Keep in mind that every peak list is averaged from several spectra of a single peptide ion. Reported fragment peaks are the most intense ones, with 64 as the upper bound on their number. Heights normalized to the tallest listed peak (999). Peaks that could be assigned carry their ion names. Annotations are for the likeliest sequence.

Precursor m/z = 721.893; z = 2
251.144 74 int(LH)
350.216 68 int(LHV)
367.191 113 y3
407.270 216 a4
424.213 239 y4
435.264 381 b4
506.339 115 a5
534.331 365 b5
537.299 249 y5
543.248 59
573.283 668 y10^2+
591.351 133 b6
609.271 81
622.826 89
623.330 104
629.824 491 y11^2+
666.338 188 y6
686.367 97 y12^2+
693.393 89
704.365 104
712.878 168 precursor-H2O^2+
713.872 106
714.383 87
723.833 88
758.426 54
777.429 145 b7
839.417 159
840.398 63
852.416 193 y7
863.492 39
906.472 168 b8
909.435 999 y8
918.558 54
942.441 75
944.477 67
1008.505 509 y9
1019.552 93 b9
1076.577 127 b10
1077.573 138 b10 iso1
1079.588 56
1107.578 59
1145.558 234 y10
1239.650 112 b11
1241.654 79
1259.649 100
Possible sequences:
- ALLHVGWELGYGK (prob. 0.99)
PTMs: none
Elemental formula: C69H103N17O17
Matched intensity: 80%
Backbone bonds with an ion: 11 of 12
Stretches of unproven order: G12-K13

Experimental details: Source species: Zea mays. The spectra were recorded with CID fragmentation.